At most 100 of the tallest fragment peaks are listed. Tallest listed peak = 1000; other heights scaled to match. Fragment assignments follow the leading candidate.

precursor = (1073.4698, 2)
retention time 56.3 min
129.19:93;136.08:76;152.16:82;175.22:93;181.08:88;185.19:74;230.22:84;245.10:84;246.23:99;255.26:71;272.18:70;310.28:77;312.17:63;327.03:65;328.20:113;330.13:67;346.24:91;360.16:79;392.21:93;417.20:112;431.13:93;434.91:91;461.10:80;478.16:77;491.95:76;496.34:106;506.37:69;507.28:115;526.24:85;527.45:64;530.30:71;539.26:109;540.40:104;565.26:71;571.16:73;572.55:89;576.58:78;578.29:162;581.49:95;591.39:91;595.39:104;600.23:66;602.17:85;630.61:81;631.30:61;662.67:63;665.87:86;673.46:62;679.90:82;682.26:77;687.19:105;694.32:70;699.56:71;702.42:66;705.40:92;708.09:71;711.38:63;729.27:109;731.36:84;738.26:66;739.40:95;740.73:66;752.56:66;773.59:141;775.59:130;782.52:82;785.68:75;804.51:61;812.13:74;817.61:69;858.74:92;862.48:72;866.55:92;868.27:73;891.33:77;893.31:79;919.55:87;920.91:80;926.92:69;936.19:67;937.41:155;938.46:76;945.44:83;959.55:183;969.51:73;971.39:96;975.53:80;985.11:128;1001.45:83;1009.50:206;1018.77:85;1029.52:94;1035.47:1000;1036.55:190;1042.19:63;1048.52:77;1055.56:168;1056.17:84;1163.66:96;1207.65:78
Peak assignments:
mz,ion
1035.47,y9
1036.55,y9 M+1
578.29,b5
507.28,b4
496.34,y4
246.23,y2
1163.66,y10
392.21,b3
175.22,y1
245.10,b2
136.08,Y immonium
938.46,y8
752.56,y6
ID: M[+15.9949]PFDAQNYQPGEQQSYAR
Match confidence: near certain, 99%
Also possible: -
Mods: oxidation on M1
Elemental formula: C92H132N26O32S
Mass error: +1.3 ppm
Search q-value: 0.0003

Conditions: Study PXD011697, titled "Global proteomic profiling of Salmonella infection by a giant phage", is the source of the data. The sample comes from Salmonella phage SPN3US. The sample: material: cells; medium: M9CA medium with glucose. Protein digestion was performed with trypsin. Acquired on Orbitrap Fusion Lumos. Fragment m/z values are accurate only to about 0.5.